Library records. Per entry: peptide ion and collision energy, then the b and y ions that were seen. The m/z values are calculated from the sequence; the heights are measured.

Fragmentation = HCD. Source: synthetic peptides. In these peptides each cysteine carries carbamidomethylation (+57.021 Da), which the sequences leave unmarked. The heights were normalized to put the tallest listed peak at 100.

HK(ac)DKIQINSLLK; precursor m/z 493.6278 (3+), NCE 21
147.113 36 y1
260.197 13 y2
276.150 11 b4++
332.692 100 b5++
396.722 52 b6++
408.253 15 y7++
453.264 28 b7++
460.313 5 y4
464.795 3 y8++
510.285 12 b8++
551.294 3 b4
553.801 20 b9++
574.356 51 y5
610.343 36 b10++
664.378 26 b5
666.885 32 b11++
671.409 11 y11++
687.440 84 y6
792.436 5 b6
815.499 86 y7
928.583 5 y8

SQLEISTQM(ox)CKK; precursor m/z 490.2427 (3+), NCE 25
147.113 2 y1
216.098 34 b2
329.182 6 b3
449.710 9 y7++
458.225 1 b4
506.252 19 y8++
570.773 26 y9++
582.274 2 y4
627.315 100 y10++
691.344 2 y11++
710.332 2 y5
811.380 3 y6
898.412 8 y7
1011.496 4 y8

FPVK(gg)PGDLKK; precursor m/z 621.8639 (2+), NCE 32
147.113 23 y1
245.128 25 b2
275.208 12 y2
344.197 8 b3
388.292 20 y3
450.269 5 y7++
499.803 5 y8++
503.319 2 y4
548.330 89 y9++
560.340 4 y5
586.335 39 b4
657.393 100 y6
855.436 14 b7
899.531 40 y7
968.520 16 b8
998.599 30 y8
1095.652 10 y9
1096.615 8 b9

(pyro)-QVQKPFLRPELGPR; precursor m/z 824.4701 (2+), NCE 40
175.119 16 y1
211.108 11 b2
272.172 7 y2
329.193 8 y3
339.166 13 b3
442.277 37 y4
467.261 2 b4
469.283 3 y8++
564.314 4 b5
571.320 1 y5
591.343 13 y10++
603.835 2 b10++
655.391 7 y11++
668.373 31 y6
711.382 3 b6
719.420 1 y12++
824.466 100 b7
937.558 1 y8
980.568 5 b8
1084.626 1 y9
1181.679 6 y10
1206.663 10 b10
1319.747 1 b11
1376.769 3 b12

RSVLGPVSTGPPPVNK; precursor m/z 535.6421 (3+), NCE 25
147.113 3 y1
261.156 4 y2
305.687 40 b6++
326.195 60 y6++
354.706 16 y7++
355.221 22 b7++
398.737 14 b8++
405.229 5 y8++
448.745 4 y9++
456.293 11 b4
457.277 11 y4
513.314 72 b5
554.330 35 y5
651.382 100 y6
708.404 56 y7
709.436 61 b7
796.468 19 b8
809.452 17 y8
896.484 24 y9
897.515 17 b9
954.537 21 b10

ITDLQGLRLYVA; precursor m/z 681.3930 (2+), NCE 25
189.123 50 y2
215.139 75 b2
330.166 75 b3
443.250 25 b4
449.261 25 b8++
505.803 75 b9++
571.309 25 b5
587.335 75 b10++
621.372 50 y5
636.869 50 b11++
791.477 100 y7
897.515 25 b8
919.536 75 y8
1010.599 50 b9
1147.647 75 y10
1173.663 75 b10

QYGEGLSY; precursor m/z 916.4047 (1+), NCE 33
182.081 25 y1
269.113 100 y2
292.129 72 b2
349.151 40 b3
478.193 23 b4
535.215 27 b5
648.299 16 b6
735.331 24 b7

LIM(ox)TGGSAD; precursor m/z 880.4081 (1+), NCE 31
205.082 5 y2
227.175 40 b2
292.114 5 y3
374.211 100 b3
406.157 14 y5
475.258 23 b4
507.205 52 y6
532.280 12 b5
589.301 10 b6
654.240 42 y7
676.333 9 b7
767.324 7 y8

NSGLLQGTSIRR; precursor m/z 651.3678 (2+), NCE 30
175.119 100 y1
202.082 68 b2
259.104 89 b3
372.188 72 b4
465.778 19 y8++
485.272 19 b5
550.830 55 y10++
594.346 36 y11++
689.405 45 y6
817.464 15 y7
1127.617 51 b11

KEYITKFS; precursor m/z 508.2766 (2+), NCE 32
106.050 7 y1
253.118 96 y2
258.145 41 b2
381.213 59 y3
382.221 11 b6++
421.208 22 b3
455.755 37 b7++
482.261 59 y4
534.292 52 b4
595.345 30 y5
635.340 81 b5
758.408 63 y6
763.435 100 b6
887.451 37 y7

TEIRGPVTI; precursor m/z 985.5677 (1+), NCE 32
231.098 12 b2
233.150 4 y2
332.218 2 y3
344.182 4 b3
429.271 9 y4
486.292 7 y5
500.283 38 b4
557.304 7 b5
642.393 15 y6
753.425 3 b7
755.477 100 y7
854.473 8 b8

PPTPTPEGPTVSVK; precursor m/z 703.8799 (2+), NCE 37
147.113 73 y1
195.113 29 b2
246.181 31 y2
296.160 52 b3
333.213 47 y3
393.213 2 b4
432.282 11 y4
457.253 49 y9++
494.261 35 b5
507.777 7 y10++
533.329 2 y5
556.303 10 y11++
606.827 7 y12++
630.382 15 y6
655.354 3 y13++
687.404 43 y7
720.356 34 b7
777.378 48 b8
816.446 12 y8
913.499 100 y9
975.478 48 b10
1014.547 14 y10
1074.547 12 b11
1111.599 52 y11
1161.579 19 b12
1212.647 12 y12
1260.647 4 b13
1309.700 9 y13

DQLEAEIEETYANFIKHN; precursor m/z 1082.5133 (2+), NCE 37
133.061 22 y1
244.093 100 b2
270.120 30 y2
357.177 26 b3
398.215 19 y3
486.219 12 b4
511.299 6 y4
557.257 9 b5
658.367 4 y5
683.325 2 y11++
686.299 7 b6
772.410 3 y6
799.383 2 b7
843.447 5 y7
1006.510 3 y8
1107.558 6 y9
1365.643 3 y11

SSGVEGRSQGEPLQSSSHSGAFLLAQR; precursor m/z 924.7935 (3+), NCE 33
175.071 5 b2
175.119 28 y1
232.093 9 b3
331.161 7 b4
374.215 16 y3
460.204 3 b5
487.299 16 y4
537.744 7 b11++
550.304 19 y10++
586.271 8 b12++
593.820 3 y11++
600.383 13 y5
637.336 2 y12++
642.813 4 b13++
673.326 8 b7
680.852 3 y13++
706.842 4 b14++
744.881 4 y14++
747.451 21 y6
750.358 3 b15++
760.358 4 b8
818.488 10 y7
849.950 12 y16++
875.510 65 y8
888.417 11 b9
905.919 5 b18++
945.438 7 b10
949.435 5 b19++
962.542 100 y9
977.946 6 b20++
1013.465 9 b21++
1074.481 94 b11
1086.999 3 b22++
1099.601 26 y10
1143.541 4 b23++
1157.088 3 y22++
1186.633 19 y11
1221.610 5 y23++
1273.665 19 y12
1284.618 18 b13
1360.697 24 y13
1412.676 9 b14
1488.755 10 y14
1499.708 3 b15
1586.740 4 b16
1673.773 5 b17
1698.892 3 y16